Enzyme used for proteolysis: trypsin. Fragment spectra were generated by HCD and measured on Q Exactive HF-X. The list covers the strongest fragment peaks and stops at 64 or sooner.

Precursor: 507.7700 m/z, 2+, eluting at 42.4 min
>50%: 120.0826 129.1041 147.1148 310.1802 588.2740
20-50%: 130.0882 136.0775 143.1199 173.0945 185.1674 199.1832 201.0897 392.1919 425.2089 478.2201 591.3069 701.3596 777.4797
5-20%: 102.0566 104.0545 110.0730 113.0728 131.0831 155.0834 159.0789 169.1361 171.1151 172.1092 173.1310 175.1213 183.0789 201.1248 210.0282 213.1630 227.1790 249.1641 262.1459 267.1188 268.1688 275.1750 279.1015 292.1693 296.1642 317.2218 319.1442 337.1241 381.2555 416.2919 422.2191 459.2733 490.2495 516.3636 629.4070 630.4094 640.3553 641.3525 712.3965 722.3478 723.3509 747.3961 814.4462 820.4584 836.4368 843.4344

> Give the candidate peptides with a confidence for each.
- EALIYDYK | 99%

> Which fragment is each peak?
102.0566 (a1), 129.1041 (y1-H2O), 130.0882 (y1-NH3), 136.0775 (immonium Y), 147.1148 (y1), 173.0945 (a2), 183.0789 (b2-H2O), 201.0897 (b2), 292.1693 (y2-H2O), 296.1642 (b3-H2O), 310.1802 (y2), 425.2089 (y3), 588.2740 (y4), 701.3596 (y5), 814.4462 (y6)

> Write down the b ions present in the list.
b2.